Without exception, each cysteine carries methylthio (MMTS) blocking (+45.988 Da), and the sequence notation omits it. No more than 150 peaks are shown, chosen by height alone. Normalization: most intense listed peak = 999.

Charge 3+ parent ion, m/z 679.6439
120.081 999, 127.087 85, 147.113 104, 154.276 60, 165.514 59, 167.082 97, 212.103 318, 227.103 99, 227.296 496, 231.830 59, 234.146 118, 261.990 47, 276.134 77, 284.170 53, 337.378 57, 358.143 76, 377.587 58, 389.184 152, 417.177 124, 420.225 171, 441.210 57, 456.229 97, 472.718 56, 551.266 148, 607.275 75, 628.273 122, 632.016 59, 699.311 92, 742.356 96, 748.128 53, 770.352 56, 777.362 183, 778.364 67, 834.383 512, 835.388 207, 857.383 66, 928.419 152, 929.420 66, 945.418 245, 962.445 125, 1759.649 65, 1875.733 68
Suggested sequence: ASAPNPFGDAFQGPEMWSK
Match confidence: almost certain
PTMs: none | Chemical formula: C92H129N23O28S | Observed mass: 2035.910 Da
Marked peaks: [(120.081, "immonium F"), (147.113, "y1"), (212.103, "b3-H2O"), (227.103, "internal PE"), (234.146, "y2"), (276.134, "y4^2"), (358.143, "internal PEM"), (389.184, "y6^2"), (417.177, "internal PFGD"), (420.225, "y3"), (441.210, "b5"), (472.718, "y8-H2O^2"), (551.266, "y4"), (628.273, "internal PNPFGD"), (742.356, "b8"), (777.362, "y6"), (778.364, "y6 isotope"), (834.383, "y7"), (835.388, "y7 isotope"), (857.383, "b9"), (928.419, "b10"), (929.420, "b10 isotope"), (945.418, "y8-NH3"), (962.445, "y8")]

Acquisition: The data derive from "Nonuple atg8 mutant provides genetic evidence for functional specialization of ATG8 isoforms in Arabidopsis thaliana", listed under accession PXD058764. The sample under study is from Arabidopsis thaliana. Sample conditions: strain: Col-0; material: seedlings, 7-day-old; extract: streptavidin pull-down of biotinylated proteins, on-bead trypsin digest. The proteins had been digested by trypsin. The fragmentation method was HCD, and the measurements were made on Orbitrap Exploris 480.